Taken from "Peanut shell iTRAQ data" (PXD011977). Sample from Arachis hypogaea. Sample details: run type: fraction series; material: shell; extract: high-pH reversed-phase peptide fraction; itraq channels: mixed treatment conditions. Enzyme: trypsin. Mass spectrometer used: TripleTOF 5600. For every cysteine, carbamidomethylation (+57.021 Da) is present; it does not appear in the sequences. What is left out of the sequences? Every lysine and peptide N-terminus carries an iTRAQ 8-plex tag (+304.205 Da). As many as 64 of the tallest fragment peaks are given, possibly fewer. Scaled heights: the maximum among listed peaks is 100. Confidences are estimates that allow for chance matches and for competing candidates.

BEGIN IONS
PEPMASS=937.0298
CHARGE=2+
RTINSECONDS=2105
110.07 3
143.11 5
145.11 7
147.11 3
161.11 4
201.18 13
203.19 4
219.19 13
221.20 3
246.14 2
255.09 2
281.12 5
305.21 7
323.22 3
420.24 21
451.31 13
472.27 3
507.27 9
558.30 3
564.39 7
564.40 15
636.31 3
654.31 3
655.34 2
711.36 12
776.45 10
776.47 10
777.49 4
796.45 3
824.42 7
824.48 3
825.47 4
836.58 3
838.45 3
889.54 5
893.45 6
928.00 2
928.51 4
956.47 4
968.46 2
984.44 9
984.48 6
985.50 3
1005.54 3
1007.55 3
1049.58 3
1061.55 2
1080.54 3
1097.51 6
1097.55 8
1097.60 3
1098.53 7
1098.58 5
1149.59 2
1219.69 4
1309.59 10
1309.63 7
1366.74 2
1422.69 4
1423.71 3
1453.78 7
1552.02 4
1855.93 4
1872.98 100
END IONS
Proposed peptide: DSFGICIPDIK
Certainty: 99%
Modifications: only the fixed ones | Elemental formula: C70[13C]14H137N19[15N]2O24S | Calculated mass: 1872.0276 Da | Mass error: +9.3 ppm | Matched intensity: 31% | Backbone bonds with an ion: 9 of 10 | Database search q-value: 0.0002 | Measured neutral mass: 1872.045 Da | Stretches of unproven order: P8-D9
Assignments: 305.21 = tag ion, 420.24 = b1+, 451.31 = y1+, 507.27 = b2+, 564.40 = y2+, 636.31 = b3-H2O+, 711.36 = b4+, 776.47 = y4+, 928.00 = prec-H2O++, 928.51 = prec-NH3++, 956.47 = a6+, 984.48 = b6+, 1049.58 = y6+, 1097.55 = b7+, 1219.69 = y8+, 1309.63 = b9+, 1366.74 = y9+, 1422.69 = b10+, 1453.78 = y10+